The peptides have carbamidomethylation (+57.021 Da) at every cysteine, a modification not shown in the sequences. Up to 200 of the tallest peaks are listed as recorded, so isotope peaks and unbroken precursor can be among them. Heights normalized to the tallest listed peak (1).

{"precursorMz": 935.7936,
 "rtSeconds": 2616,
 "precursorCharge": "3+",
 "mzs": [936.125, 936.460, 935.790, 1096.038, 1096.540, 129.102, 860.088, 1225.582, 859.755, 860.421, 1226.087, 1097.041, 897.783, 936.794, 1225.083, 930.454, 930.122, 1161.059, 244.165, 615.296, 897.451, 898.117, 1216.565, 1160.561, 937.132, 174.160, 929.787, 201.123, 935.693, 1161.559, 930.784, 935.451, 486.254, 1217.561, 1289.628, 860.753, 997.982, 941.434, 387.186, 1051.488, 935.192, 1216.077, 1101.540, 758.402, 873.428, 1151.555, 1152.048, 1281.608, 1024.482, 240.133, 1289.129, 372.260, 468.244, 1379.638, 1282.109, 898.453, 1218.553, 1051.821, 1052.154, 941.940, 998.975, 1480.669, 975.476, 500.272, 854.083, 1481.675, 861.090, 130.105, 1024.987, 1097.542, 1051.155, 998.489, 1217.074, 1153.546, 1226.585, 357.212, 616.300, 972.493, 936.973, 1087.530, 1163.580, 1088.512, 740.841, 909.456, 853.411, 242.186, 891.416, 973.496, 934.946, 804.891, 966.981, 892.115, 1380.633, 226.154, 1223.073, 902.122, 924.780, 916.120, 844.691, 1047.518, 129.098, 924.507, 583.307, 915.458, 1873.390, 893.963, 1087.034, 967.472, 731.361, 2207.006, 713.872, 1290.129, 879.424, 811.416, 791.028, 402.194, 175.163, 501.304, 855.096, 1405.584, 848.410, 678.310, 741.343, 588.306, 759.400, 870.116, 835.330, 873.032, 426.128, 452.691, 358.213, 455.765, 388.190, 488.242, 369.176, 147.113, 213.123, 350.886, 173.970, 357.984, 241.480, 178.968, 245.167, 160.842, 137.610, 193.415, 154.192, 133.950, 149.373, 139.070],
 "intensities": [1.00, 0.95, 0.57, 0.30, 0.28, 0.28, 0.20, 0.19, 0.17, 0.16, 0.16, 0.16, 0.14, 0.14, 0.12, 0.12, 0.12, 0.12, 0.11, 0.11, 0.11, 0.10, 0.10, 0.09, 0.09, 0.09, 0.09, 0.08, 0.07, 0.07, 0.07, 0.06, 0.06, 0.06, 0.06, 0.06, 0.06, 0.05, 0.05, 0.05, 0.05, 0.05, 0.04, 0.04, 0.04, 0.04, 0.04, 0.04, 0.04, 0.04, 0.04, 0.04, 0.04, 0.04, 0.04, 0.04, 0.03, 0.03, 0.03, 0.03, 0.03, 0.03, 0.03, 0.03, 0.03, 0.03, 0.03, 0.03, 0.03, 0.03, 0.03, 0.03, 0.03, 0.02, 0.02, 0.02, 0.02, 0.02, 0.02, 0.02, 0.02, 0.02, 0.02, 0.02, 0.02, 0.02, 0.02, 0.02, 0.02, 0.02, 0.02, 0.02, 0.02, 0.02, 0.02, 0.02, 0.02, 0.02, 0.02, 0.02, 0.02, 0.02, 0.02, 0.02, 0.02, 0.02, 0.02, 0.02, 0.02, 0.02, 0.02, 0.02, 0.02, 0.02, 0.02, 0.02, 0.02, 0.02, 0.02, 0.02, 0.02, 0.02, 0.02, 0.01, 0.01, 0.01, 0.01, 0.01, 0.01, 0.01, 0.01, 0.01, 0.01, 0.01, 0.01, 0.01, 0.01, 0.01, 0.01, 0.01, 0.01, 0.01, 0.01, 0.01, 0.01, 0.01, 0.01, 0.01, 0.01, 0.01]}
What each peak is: 147.113 (y1 +K), 244.165 (y2 +P), 372.260 (y3 +K), 501.304 (y4 +E), 758.402 (y6 +QE), 873.428 (y7 +D), 972.493 (y8 +V), 1101.540 (y9 +E), 1216.565 (y10 +D), 1379.638 (y11 +Y), 1480.669 (y12 +T), 740.841 (y12++), 804.891 (y13++ +K), 941.434 (y16++ +TGD), 997.982 (y17++ +L), 1047.518 (y18++ +V), 1096.038 (y19++ +P), 1160.561 (y20++ +E), 1225.083 (y21++ +E), 1289.129 (y22++ +K), 859.755 (y22+++), 897.451 (y23+++ +I), 357.212 (b3 +DIK), 486.254 (b4 +E), 615.296 (b5 +E), 811.416 (b7 +PV), 924.507 (b8 +L), 713.872 (b13++), 966.981 (b17++), 1024.482 (b18++ +D), 1088.512 (b19++ +Q), 1281.608 (b22++ +EEK), 129.102 (y1-H2O), 226.154 (y2-H2O), 1087.034 (y19-H2O++), 1151.555 (y20-H2O++), 1216.077 (y21-H2O++), 468.244 (b4-H2O), 201.123 (a2), 929.787 (precursor-H2O+++), 935.790 (precursor+++), 242.186 (int(IK)), 369.176 (int(KEE-H2O)), 387.186 (int(KEE)), 500.272 (int(IKEE)), 583.307 (int(PVLTGD)), 130.105 (y1-H2O 13C), 245.167 (y2 13C), 358.213 (b3 13C), 388.190 (int(KEE) 13C), 616.300 (b5 13C), 741.343 (y12++ 13C), 759.400 (y6 13C), 860.088 (y22+++ 13C), 860.421 (y22+++ 13C2), 860.753 (y22+++ 13C3), 897.783 (y23+++ 13C), 898.117 (y23+++ 13C2), 898.453 (y23+++ 13C3), 930.122 (precursor-H2O+++ 13C), 930.454 (precursor-H2O+++ 13C2), 930.784 (precursor-H2O+++ 13C3), 936.125 (precursor+++ 13C), 936.460 (precursor+++ 13C2), 936.794 (precursor+++ 13C3), 941.940 (y16++ 13C), 973.496 (y8 13C), 998.489 (y17++ 13C), 1024.987 (b18++ 13C), 1087.530 (y19-H2O++ 13C), 1096.540 (y19++ 13C), 1097.041 (y19++ 13C2), 1097.542 (y19++ 13C3), 1152.048 (y20-H2O++ 13C), 1161.059 (y20++ 13C), 1161.559 (y20++ 13C2), 1217.561 (y10 13C), 1225.582 (y21++ 13C), 1226.087 (y21++ 13C2), 1226.585 (y21++ 13C3), 1282.109 (b22++ 13C), 1289.628 (y22++ 13C), 1290.129 (y22++ 13C2), 1380.633 (y11 13C), 1481.675 (y12 13C)
Peptide: DIKEEPVLTGDKTYDEVDQEEKPK
Probability: 99%
PTMs: none
Molecular formula: C121H193N29O47
Mass error: -0.5 ppm
Backbone bonds with an ion: 21 of 23
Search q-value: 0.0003
Organism: Candida albicans
Order not shown by the fragments: T9-D11

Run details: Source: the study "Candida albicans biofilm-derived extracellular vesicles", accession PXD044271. Sample species: Candida albicans. The protease here was trypsin. Mass spectrometer: Q Exactive HF.